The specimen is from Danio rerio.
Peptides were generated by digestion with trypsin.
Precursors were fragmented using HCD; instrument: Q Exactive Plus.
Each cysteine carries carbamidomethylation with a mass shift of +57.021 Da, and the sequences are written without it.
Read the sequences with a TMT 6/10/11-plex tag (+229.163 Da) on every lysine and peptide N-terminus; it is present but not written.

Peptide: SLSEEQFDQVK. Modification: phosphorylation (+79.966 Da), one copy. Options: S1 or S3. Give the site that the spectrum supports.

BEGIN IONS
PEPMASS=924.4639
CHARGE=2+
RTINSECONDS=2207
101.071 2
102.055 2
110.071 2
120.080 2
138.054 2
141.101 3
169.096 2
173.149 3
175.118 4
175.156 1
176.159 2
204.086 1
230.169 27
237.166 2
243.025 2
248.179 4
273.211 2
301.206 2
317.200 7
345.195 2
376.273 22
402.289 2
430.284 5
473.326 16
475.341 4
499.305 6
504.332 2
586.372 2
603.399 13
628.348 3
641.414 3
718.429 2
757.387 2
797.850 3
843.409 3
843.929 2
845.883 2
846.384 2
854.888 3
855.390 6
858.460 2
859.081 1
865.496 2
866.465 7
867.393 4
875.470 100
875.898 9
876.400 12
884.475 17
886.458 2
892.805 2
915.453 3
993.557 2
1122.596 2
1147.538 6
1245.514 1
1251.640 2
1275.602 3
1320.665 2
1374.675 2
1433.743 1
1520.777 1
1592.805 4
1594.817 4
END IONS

Take b1 at 317.200 and b2 at 430.284: this evidence fits S3 and not S1. The answer is S3, corresponding to SLS(ph)EEQFDQVK.

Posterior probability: 0.99
Peak identities: p-H3PO4++ = 875.470; whole tag = 230.169; y1 = 376.273; y3 = 603.399; b1 = 317.200; b8-H3PO4 = 1147.538; b3-H3PO4 = 499.305; b2 = 430.284; y2 = 475.341; b4-H3PO4 = 628.348; p-H2O++ = 915.453; b9-H3PO4 = 1275.602; immonium F = 120.080; y4 = 718.429; b5-H3PO4 = 757.387; y7 = 1122.596; b10-H3PO4 = 1374.675; y5 = 865.496; y3-NH3 = 586.372; y9-H3PO4 = 1320.665; y8 = 1251.640; a2 = 402.289; y6 = 993.557; immonium Q = 101.071; immonium E = 102.055; b8 = 1245.514; y10-H3PO4 = 1433.743